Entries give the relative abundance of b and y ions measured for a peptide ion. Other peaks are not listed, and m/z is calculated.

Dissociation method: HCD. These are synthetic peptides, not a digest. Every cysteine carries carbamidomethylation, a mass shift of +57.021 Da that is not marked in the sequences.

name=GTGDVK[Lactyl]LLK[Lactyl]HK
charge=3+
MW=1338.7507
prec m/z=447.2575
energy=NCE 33
Peak m/z | Relative intensity | Annotation
----- | ----- | -----
147.113 | 24 | y1
159.076 | 39 | b2
216.098 | 2 | b3
284.172 | 82 | y2
299.190 | 4 | y4(2+)
355.732 | 4 | y5(2+)
455.790 | 60 | y6(2+)
484.288 | 77 | y3
505.324 | 30 | y7(2+)
562.837 | 11 | y8(2+)
591.348 | 40 | y9(2+)
597.372 | 79 | y4
710.456 | 100 | y5
910.572 | 60 | y6
1009.640 | 7 | y7

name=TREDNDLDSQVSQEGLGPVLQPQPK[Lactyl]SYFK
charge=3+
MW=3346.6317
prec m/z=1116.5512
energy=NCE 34
Peak m/z | Relative intensity | Annotation
----- | ----- | -----
147.113 | 19 | y1
294.181 | 10 | y2
502.226 | 17 | b4
544.277 | 13 | y4
731.295 | 22 | b6
841.445 | 77 | y6
844.380 | 13 | b7
959.406 | 24 | b8
1066.557 | 100 | y8
1141.548 | 10 | b21(2+)
1174.497 | 20 | b10
1194.615 | 12 | y9
1273.566 | 36 | b11
1307.699 | 19 | y10
1488.656 | 8 | b13
1503.821 | 10 | y12
1560.842 | 23 | y13
1617.699 | 11 | b14
1787.804 | 11 | b16

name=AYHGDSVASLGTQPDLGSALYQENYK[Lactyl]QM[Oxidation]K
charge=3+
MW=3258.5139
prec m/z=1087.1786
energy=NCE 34
Peak m/z | Relative intensity | Annotation
----- | ----- | -----
147.113 | 100 | y1
294.148 | 56 | y2
422.207 | 72 | y3
622.323 | 71 | y4
785.386 | 57 | y5
899.429 | 82 | y6
1028.472 | 44 | y7
1156.530 | 78 | y8
1319.594 | 69 | y9
1319.606 | 69 | b25(2+)
1432.678 | 43 | y10